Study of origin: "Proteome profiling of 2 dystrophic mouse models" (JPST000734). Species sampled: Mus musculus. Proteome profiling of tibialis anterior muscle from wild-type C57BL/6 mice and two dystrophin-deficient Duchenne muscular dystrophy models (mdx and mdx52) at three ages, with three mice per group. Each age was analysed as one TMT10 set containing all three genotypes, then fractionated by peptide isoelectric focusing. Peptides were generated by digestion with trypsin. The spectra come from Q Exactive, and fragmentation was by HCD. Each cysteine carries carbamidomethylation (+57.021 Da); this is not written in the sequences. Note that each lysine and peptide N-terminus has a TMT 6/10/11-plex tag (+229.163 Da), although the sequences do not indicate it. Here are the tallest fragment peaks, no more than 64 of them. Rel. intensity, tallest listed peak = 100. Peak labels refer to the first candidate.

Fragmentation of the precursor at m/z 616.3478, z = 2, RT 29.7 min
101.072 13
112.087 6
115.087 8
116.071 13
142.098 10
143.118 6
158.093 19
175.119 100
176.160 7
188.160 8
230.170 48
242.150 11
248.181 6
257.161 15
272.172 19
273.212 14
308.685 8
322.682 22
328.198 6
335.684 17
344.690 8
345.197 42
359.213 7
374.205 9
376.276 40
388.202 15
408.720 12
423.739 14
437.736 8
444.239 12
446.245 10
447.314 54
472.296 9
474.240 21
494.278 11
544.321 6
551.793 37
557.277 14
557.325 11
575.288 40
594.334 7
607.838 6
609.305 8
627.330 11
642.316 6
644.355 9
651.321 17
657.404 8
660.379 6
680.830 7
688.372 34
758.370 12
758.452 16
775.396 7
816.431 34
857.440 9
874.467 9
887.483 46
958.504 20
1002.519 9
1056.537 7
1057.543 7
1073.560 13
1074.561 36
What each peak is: 175.119: y1 +R; 544.321: y5; 657.404: y6 +L; 758.452: y7 +T; 345.197: b1 +D; 474.240: b2 +E; 575.288: b3 +T; 688.372: b4 +L; 816.431: b5 +Q; 958.504: b7 +AA; 158.093: y1-NH3; 257.161: y2-NH3; 328.198: y3-NH3; 557.277: b3-H2O; 446.245: a2; 660.379: a4; 607.838: parent-NH3^2; 242.150: internal LQ; 101.072: immonium Q; 112.087: immonium R-NH3; 230.170: intact tag
Peptide call: DETLQAAVR [firm, 99%]
Modifications: only the fixed ones; Formula: C49[13C]4H91N14[15N]O18; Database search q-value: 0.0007; Protein: Calcium-independent phospholipase A2-gamma (Pnpla8, Q8K1N1); Protein positions: 411-419; Observed mass: 1230.681 Da; Stretches of unproven order: none